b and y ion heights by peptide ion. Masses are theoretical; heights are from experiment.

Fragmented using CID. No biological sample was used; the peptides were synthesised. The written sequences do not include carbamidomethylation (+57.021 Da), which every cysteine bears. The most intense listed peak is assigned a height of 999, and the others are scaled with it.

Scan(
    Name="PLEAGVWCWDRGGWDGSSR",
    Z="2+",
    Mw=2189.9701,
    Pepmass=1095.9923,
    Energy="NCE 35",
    Mz=[1929.834,1842.802,1785.780,1670.753,1484.674,1438.592,1427.652,1370.631,1278.561,1214.530,1047.466,1008.937,990.924,977.455,965.420,926.403,921.904,913.424,893.394,890.884,862.373,835.880,821.354,812.839,764.332,753.393,707.311,567.314,521.231,468.245,411.224,406.204],
    intensity=[10,20,999,20,20,10,30,70,20,350,170,50,50,250,40,380,20,50,30,40,20,20,200,60,40,60,30,30,20,30,30,390],
    ion=["b17+","b16+","b15+","b14+","b13+","y12+","b12+","b11+","y11+","b10+","y18++","b18++","y17++","y9+","b17++","y16++","b16++","b8+","b15++","y15++","y14++","b14++","y8+","y13++","y7+","b7+","y6+","b6+","y5+","b5+","b4+","y4+"]
)

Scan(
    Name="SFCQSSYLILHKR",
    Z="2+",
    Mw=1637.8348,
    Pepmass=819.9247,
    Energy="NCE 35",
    Mz=[1116.652,1029.620,942.588,779.525,776.409,702.874,666.441,553.357,440.273],
    intensity=[500,500,250,500,999,749,500,999,500],
    ion=["y9+","y8+","y7+","y6+","y12++","y11++","y5+","y4+","y3+"]
)

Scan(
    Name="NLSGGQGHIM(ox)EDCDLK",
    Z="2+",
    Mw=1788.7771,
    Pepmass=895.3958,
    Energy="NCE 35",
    Mz=[1643.679,1562.657,1530.595,1475.625,1418.604,1415.568,1255.537,1233.524,1176.502,1140.510,1039.443,1011.468,926.359,864.432,838.374,822.343,781.832,779.324,765.801,751.348,738.316,709.806,650.281,628.272,617.266,614.289,557.268,535.254,520.225,432.720,375.224,372.188,315.166,260.197],
    intensity=[83,83,375,208,42,83,291,458,166,125,291,166,583,416,250,291,999,291,291,416,291,125,250,42,208,83,83,458,83,42,125,83,83,83],
    ion=["b15+","y14+","b14+","y13+","y12+","b13+","b12+","y10+","y9+","b11+","y8+","b10+","y7+","b9+","y15++","b15++","y14++","y6+","b14++","b8+","y13++","y12++","y5+","b12++","y10++","b7+","b6+","y4+","y8++","b9++","y3+","b4+","b3+","y2+"]
)